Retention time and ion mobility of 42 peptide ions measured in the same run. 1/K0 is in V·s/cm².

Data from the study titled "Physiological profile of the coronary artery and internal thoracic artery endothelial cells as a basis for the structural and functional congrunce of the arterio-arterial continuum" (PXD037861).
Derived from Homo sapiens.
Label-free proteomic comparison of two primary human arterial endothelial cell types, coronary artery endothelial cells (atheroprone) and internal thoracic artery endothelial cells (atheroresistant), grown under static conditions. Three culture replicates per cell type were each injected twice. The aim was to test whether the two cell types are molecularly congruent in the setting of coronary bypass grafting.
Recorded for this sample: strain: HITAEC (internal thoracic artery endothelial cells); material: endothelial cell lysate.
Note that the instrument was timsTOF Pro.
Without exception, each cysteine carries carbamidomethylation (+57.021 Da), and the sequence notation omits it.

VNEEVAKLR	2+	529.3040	15.7	0.896
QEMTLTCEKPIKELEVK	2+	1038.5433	19.7	1.197
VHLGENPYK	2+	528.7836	9.5	0.865
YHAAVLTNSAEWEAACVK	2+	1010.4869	22.0	1.205
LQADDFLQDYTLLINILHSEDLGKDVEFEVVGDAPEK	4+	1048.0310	46.8	1.169
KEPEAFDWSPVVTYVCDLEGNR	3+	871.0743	40.7	0.977
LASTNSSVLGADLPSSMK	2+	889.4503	24.2	1.108
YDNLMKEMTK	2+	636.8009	20.5	0.963
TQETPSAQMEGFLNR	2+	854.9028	24.6	1.072
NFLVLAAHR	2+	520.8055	20.1	0.897
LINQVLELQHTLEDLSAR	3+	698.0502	39.8	0.897
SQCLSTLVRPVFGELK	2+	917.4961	30.4	1.188
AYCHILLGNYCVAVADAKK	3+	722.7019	23.7	0.982
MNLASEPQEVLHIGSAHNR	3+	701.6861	22.8	0.983
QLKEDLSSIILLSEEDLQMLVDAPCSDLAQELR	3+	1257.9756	47.2	1.189
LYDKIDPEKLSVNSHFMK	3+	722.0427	22.6	1.016
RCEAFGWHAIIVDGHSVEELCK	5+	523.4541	26.6	0.882
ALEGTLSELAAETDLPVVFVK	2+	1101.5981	43.8	1.238
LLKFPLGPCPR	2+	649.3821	24.4	0.997
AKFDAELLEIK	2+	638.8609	24.8	0.975
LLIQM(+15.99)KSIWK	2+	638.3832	28.6	0.964
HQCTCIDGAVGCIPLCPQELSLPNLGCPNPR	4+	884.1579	35.9	1.113
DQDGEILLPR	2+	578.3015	20.8	0.896
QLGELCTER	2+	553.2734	12.4	0.888
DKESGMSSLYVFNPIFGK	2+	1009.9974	35.8	1.190
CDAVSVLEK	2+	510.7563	14.9	0.860
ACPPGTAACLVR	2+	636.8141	14.4	0.946
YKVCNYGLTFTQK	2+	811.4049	20.1	1.058
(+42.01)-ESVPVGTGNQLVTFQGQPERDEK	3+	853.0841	20.9	1.003
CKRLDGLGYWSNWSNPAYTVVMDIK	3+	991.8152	36.2	1.131
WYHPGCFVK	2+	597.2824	17.4	0.905
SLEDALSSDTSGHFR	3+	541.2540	20.7	0.866
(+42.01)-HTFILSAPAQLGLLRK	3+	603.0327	40.1	0.903
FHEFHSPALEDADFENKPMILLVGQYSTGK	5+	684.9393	33.4	0.965
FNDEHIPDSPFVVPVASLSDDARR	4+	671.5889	31.1	0.957
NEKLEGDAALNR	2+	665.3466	9.5	0.966
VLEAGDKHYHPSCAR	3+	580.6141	7.2	0.863
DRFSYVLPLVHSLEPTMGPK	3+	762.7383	35.3	1.030
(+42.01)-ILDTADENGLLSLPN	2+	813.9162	28.1	1.085
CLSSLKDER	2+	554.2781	8.4	0.918
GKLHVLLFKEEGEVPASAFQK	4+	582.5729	24.0	0.894
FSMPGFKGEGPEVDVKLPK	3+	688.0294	27.6	0.987